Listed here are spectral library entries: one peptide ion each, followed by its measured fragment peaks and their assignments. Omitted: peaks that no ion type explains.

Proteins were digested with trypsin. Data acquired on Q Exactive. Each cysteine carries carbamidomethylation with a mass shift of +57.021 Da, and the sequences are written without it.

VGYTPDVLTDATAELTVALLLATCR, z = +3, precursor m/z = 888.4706
175.119  27.1 y1 | 197.128  6.5 internal-LT-H2O | 201.087  6.2 internal-AE | 201.123  11.7 internal-TV | 213.087  15.8 internal-PD |
215.138  5.5 internal-LT | 265.118  5.5 internal-YT | 312.155  14.0 internal-PDV | 318.123  10.4 y2-NH3 | 320.160  5.5 b3 |
322.141  6.2 internal-GYT | 335.149  12.5 y2 | 419.172  6.1 y3-NH3 | 421.209  26.3 b4 | 436.199  53.8 y3 |
489.220  6.9 y4-H2O | 507.234  73.5 y4 | 620.318  100.0 y5 | 714.344  14.1 b7-H2O | 732.352  20.5 b7 |
733.404  58.1 y6 | 845.429  6.7 b8 | 846.483  61.6 y7 | 917.524  89.2 y8 | 1016.588  34.5 y9 |
1117.641  26.7 y10 | 1286.640  12.9 b13-H2O | 1304.657  6.0 b13 | 1433.667  8.2 b14 | 1629.791  26.4 b16-H2O
Probability correct: 99%

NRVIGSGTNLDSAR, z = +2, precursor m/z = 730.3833
175.119  8.0 y1 | 229.130  1.1 y2-NH3 | 254.124  9.4 b2-NH3 | 271.151  4.5 b2 | 333.188  20.4 y3 |
353.192  4.2 b3-NH3 | 483.299  1.8 b4 | 833.408  1.6 y8 | 899.473  1.6 b9 | 920.447  3.8 y9 |
977.464  13.0 y10 | 1090.545  9.8 y11 | 1110.564  1.3 b11-NH3 | 1127.580  24.8 b11 | 1189.607  9.1 y12 |
1459.751  100.0 prec
Probability correct: 99%

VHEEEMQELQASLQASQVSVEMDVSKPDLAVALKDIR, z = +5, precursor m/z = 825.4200
159.113  5.0 internal-VS-CO | 173.128  10.5 internal-SL-CO | 175.119  8.9 y1 | 187.107  4.9 internal-VS | 200.103  4.1 internal-QA |
201.123  9.0 internal-SL | 216.098  18.4 internal-SQ | 216.134  10.0 internal-SK | 237.134  13.6 b2 | 242.150  15.3 internal-LQ |
258.108  4.3 internal-QE | 288.203  70.4 y2 | 366.178  5.2 b3 | 397.209  4.1 internal-PDLA | 495.220  5.8 b4 |
624.263  15.4 b5 | 715.442  5.5 y6 | 755.306  31.1 b6 | 814.510  5.6 y7 | 883.360  22.6 b7 |
885.547  12.8 y8 | 998.637  17.6 y9 | 1012.406  34.0 b8 | 1043.561  18.3 y19++ | 1125.490  14.8 b9 |
1210.712  100.0 y11 | 1425.847  13.1 y13 | 2185.172  13.4 y20
Probability correct: 99%